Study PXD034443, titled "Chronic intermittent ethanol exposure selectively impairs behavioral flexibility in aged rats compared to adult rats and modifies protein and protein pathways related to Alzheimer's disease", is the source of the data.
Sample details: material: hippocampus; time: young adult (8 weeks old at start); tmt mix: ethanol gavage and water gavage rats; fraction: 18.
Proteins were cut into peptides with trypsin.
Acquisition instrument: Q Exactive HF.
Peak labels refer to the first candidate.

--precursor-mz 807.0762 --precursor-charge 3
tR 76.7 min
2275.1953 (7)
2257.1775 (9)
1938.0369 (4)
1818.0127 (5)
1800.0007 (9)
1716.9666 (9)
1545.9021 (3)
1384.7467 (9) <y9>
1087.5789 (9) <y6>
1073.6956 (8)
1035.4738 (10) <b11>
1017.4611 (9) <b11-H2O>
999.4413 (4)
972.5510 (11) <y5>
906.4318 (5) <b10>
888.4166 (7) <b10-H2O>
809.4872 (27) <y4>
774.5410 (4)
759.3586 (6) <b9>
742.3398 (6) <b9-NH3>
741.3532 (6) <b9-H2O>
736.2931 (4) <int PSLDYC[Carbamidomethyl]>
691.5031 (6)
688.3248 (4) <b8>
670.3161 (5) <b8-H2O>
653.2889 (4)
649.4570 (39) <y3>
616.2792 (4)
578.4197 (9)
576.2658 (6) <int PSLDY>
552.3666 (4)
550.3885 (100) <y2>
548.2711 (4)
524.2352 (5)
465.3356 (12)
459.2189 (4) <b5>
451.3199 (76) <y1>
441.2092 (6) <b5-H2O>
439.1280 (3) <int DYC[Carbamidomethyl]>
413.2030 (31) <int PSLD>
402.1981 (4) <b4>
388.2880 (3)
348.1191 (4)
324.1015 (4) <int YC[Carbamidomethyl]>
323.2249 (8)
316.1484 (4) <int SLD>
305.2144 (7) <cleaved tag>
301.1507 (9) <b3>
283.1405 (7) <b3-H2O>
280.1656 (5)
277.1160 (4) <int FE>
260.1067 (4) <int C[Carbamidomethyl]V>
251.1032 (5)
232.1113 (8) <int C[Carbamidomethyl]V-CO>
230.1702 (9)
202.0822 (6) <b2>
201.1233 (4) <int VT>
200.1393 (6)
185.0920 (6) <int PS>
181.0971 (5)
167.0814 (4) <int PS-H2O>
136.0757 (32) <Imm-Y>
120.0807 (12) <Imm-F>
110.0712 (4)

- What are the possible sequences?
  NSVTGGTAAFEPSLDYC[Carbamidomethyl]VVK[TMTpro]
Est. probability: 99%

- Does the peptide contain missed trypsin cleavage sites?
  Missed sites: 0.

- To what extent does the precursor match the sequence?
  +0.2 ppm, based on a calculated m/z of 807.0760.